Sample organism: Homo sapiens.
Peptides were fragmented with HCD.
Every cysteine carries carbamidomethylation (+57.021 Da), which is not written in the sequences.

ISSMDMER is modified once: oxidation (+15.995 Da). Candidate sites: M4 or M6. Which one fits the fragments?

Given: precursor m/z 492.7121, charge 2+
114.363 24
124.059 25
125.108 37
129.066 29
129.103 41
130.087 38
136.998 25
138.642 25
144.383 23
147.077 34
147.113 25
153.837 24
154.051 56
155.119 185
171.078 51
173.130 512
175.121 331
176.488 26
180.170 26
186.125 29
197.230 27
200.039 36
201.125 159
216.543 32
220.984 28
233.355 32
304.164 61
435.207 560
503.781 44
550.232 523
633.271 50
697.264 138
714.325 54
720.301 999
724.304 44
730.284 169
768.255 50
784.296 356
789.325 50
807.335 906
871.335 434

With the modification on M4 there is a fit to y3+ at 435.207 and y4+ at 550.232; with it on M6 there is not. Site assignment: M4 (ISSM(ox)DMER).

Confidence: almost certain
What each peak is: 173.130 = a2+, 175.121 = y1+, 201.125 = b2+, 304.164 = y2+, 435.207 = y3+, 550.232 = y4+, 633.271 = y5-CH4SO+, 697.264 = y5+, 720.301 = y6-CH4SO+, 784.296 = y6+, 807.335 = y7-CH4SO+, 871.335 = y7+